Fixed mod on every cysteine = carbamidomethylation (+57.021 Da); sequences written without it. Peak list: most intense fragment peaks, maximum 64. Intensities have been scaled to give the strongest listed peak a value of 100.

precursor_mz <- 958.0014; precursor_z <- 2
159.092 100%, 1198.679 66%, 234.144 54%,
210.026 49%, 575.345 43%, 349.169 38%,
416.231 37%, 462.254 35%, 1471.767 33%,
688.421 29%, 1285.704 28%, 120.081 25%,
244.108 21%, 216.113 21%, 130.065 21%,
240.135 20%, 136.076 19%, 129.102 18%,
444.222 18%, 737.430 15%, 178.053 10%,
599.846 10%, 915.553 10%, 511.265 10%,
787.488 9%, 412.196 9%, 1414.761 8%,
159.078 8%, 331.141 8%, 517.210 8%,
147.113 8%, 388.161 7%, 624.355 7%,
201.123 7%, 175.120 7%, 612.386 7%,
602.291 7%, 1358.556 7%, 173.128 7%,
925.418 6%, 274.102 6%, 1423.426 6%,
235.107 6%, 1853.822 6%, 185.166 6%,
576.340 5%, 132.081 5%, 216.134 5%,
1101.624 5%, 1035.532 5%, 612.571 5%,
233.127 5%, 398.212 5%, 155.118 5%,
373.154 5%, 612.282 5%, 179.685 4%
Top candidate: LSGWGESPWQVILLDSK (prob. 99%)
Precursor mass error: -0.2 ppm; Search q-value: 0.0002; Species: Felis catus
Explained peaks:
imm. W	159.092
y10	1198.679
y2	234.144
y5	575.345
y3	349.169
a4	416.231
y4	462.254
y13	1471.767
y6	688.421
y11	1285.704
int(GW)	244.108
int(GW-CO)	216.113
b3-H2O	240.135
y1-H2O	129.102
b4	444.222
int(PWQVIL)	737.430
y10^2	599.846
y8	915.553
int(PWQV)	511.265
y7	787.488
int(PWQ)	412.196
y12	1414.761
int(SGW)	331.141
y1	147.113
int(SGWG)	388.161
b2	201.123
a2	173.128
int(GES)	274.102
y2-H2O	216.134
y9	1101.624
b6-H2O	612.282

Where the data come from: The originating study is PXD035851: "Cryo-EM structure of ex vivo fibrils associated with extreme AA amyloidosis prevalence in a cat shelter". The sample originates from Felis catus. AA amyloid fibrils were extracted post-mortem from the kidney of a domestic short hair cat that died of renal failure in a shelter with high AA amyloidosis prevalence. The fibril extract was analysed by cryo-EM for structure and by LC-MS/MS to identify the fibril protein (serum amyloid A). There is a single proteomics run and no comparison groups. Recorded for this sample: strain: domestic short hair; material: kidney; health: AA amyloidosis with renal failure; setting: animal shelter. For digestion, trypsin was used. The measurements used Q Exactive as the mass spectrometer and HCD for fragmentation.